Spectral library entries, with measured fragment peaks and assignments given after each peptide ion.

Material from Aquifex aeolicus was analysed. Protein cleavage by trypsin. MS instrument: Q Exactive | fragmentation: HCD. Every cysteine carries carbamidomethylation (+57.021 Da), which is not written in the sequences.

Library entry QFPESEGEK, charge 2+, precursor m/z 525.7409
156.862 12
157.133 9
175.120 13
183.460 12
215.139 12
219.150 11
223.155 13
227.101 16 PE internal
230.129 26
231.113 47
248.139 31 a2
301.058 15
303.057 10
333.178 11 y3
379.168 11 y7-H2O++
388.178 51 y7++
447.247 11
515.198 11
516.737 28 prec-H2O++
517.246 22
549.253 17 y5
669.803 13
678.294 14 y6
775.344 100 y7
Certainty: high

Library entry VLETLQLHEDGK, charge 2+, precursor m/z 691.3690
153.102 18
157.133 10
157.473 8
175.119 19
181.424 8
185.165 84 a2
186.123 9 y2-H2O
201.105 20
204.134 38 y2
207.114 7
213.160 71 b2
215.138 13 TL internal
220.707 8
228.134 18
229.101 13
231.097 11 ET internal
233.128 26
243.134 24 LE internal
261.123 26
263.135 8
286.123 10
304.703 10
342.203 12 b3
344.182 10 LET internal
352.558 8
357.158 10
377.141 10
382.135 11 HED internal
443.249 11 b4
448.205 24 y4
472.187 19
520.773 10 y9++
576.286 16 y10-H2O++
585.265 38 y5
608.795 32
609.297 42
627.347 39
636.254 14
641.835 24 y11++
664.355 16
682.870 15
698.344 29 y6
744.399 89
745.404 100
780.483 11
809.375 24 y7-NH3
826.402 29 y7
860.426 26
907.568 10
939.489 31 y8
987.483 29
988.488 70
1040.536 51 y9
1087.092 10
1119.515 43
1151.567 21 y10-H2O
1154.489 11
1169.576 69 y10
Certainty: high

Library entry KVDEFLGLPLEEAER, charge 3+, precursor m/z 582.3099
155.081 4
158.092 3 y1-NH3
159.113 24
169.133 4
175.119 20 y1
182.081 4
183.112 7
183.149 34
185.092 4
185.164 7
186.123 5
187.107 12
197.129 4
199.107 4
199.180 5
201.123 19
211.144 20 b2-NH3
213.159 6
215.139 5 LE-CO internal
227.102 4
227.175 3
229.118 5
232.075 3
233.131 4
233.164 7
235.144 5
243.133 4 LE internal
244.092 3
245.076 3 DE internal
260.197 4
304.162 3 y2
325.150 4
340.187 7 PLE internal
343.161 10
343.197 4 b3
357.160 6
375.199 14 y3
392.146 6 DEF internal
402.245 7
422.213 64 y7++
441.255 4
456.243 4
469.235 5
499.767 3
504.240 20 y4
506.925 10
514.261 4
521.323 3
527.308 12
554.343 6
555.325 4
557.383 3
562.250 4
574.295 18
577.631 4
592.313 3
601.304 6 b5-H2O
609.271 7
613.329 4
615.274 6 y5-H2O
619.309 15 b5
625.849 4
633.284 69 y5
673.363 9
675.347 4
676.332 4
699.314 3
720.432 4
723.406 4
732.398 6 b6
746.369 41 y6
748.380 10
759.893 5
760.388 6
761.418 10 a7
771.404 6 b7-H2O
789.414 50 b7
792.402 3
836.435 4
843.420 100 y7
849.465 8
859.489 3
860.478 5
861.477 6
874.503 7 a8
884.501 7
893.506 3
901.462 5
901.958 10
902.499 33 b8
904.489 7
906.448 4
934.437 5
935.462 3
950.530 3
950.991 5
978.513 16
1013.530 4 y9
1036.540 3
1076.510 4
Certainty: high

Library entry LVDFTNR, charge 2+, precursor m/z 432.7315
157.133 5
158.092 7 y1-NH3
169.060 7
169.097 3
171.113 5
173.128 7
175.119 26 y1
183.114 4
185.129 4
185.165 63 a2
187.071 29
187.108 4
187.144 5
197.129 5
199.181 18
201.123 9
204.134 8
208.953 34
210.950 40
212.949 4
213.160 13 b2
215.139 3
217.080 3
227.175 6
232.141 4
235.108 4
241.117 4
245.186 10
246.190 16
247.658 4
249.159 12
251.150 10
254.150 8
258.474 3
260.195 4
268.166 3
272.135 6 y2-NH3
282.144 5
283.145 7
291.165 4
292.130 4
300.154 7
301.159 14
303.176 4
312.137 5
320.919 8
324.192 5
331.208 4
338.181 5
344.976 25
345.173 3
345.976 30
346.972 22
361.026 10
362.024 13
362.164 3
368.236 6
382.209 4
390.208 7 y3
404.248 4
405.221 4
409.217 5
413.673 4
415.037 29
417.034 13
423.239 3
435.184 4
435.515 3
509.226 6
525.267 11
537.279 34 y4
589.322 7
635.269 3 y5-NH3
638.351 23
652.305 100 y5
654.319 9
679.388 5
689.364 5
690.381 4
735.363 3
751.367 21 y6
Certainty: high

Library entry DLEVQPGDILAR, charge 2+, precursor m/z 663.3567
157.133 1
159.076 2
159.112 3
171.113 2
173.092 5
173.126 1
175.119 11 y1
183.112 6
185.091 3
185.164 2
187.070 4
187.109 2
197.129 2
199.108 2
199.180 1
200.139 2 VQ-CO internal
201.123 44 a2
209.091 2
211.108 7 b2-H2O
213.086 2
215.139 5 LE-CO internal
219.149 3
226.118 2 QP internal
227.101 2
228.134 4 VQ internal
229.095 3
229.118 50 b2
230.020 1
233.127 3
235.118 2
243.134 4 LE internal
244.165 7
246.155 5 y2
258.144 2
261.124 2
268.165 2
270.107 2 PGD internal
286.140 2 GDI internal
286.176 2
330.167 3 a3
339.168 4 EVQ-H2O internal
357.177 3 EVQ internal
358.160 47 b3
359.241 4 y3
371.218 4 y7++
381.140 2
392.181 2
401.431 2
411.221 1
426.242 5 y8-H2O++
428.137 2
429.234 2 a4
457.227 7 b4
464.555 1
472.325 14 y4
505.191 2
533.277 2
556.324 2
581.298 3
581.802 6
605.332 2
620.317 2
644.375 5 y6
658.357 3
669.404 2
687.262 3
724.396 2 y7-NH3
733.401 2
741.425 100 y7
743.440 2
746.416 3
754.374 5
786.342 3
788.417 2
799.923 2
816.477 2
851.480 6 y8-H2O
852.458 11 y8-NH3
867.454 5
868.445 4
869.481 30 y8
871.473 2
880.469 4
938.497 5
965.479 2
968.555 16 y9
995.496 3
1039.533 7
1064.536 6
1097.583 8 y10
1202.591 3
1204.593 2
Certainty: high